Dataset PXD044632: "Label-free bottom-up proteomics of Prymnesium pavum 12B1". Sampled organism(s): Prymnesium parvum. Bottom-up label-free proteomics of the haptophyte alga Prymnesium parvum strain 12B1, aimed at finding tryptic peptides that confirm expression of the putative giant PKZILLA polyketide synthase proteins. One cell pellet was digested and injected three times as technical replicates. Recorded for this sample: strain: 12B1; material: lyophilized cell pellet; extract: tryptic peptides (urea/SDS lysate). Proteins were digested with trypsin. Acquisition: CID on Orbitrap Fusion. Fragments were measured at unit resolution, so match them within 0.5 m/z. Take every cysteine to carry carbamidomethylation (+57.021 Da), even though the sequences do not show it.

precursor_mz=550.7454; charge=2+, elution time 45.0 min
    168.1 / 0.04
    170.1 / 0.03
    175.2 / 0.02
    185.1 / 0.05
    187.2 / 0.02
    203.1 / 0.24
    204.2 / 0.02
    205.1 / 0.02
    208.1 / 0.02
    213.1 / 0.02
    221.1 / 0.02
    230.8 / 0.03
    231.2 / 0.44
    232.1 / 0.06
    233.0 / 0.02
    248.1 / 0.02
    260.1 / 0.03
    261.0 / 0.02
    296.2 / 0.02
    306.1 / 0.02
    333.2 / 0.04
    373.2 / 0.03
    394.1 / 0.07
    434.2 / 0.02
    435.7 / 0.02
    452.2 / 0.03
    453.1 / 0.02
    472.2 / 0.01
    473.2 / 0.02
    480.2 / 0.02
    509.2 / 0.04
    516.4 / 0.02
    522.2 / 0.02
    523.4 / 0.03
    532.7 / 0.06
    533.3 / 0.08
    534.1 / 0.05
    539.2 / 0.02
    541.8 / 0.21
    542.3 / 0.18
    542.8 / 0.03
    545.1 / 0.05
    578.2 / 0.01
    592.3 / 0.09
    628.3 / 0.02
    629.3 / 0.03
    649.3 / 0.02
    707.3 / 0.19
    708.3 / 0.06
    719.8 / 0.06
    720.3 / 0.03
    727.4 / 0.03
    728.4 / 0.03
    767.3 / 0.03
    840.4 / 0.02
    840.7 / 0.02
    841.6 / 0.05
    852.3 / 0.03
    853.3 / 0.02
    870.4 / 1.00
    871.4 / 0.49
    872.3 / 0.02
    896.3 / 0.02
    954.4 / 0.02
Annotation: 870.4 (y7); 871.4 (y7 13C); 231.2 (b2); 203.1 (a2); 541.8 (prec-H2O++); 707.3 (y6); 592.3 (y5); 394.1 (b3); 708.3 (y6 13C); 509.2 (b4); 852.3 (y7-H2O); 434.2 (y3); 248.1 (y2)
Leading candidate: TEYDGTWTK [0.99]
Modified residues: none
Formula: C49H69N11O18
Calculated mass: 1099.4822 Da
Precursor error: -5.4 ppm
Matched intensity: 64%
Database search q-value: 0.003
From protein: peptidylprolyl isomerase (AB1Y20_008187, A0AB34ITH6)
Protein's organism: Prymnesium parvum
Peptide ends: one end was not made by the enzyme
Order not fixed by the main ion series: T1-E2, G5-T6, T8-K9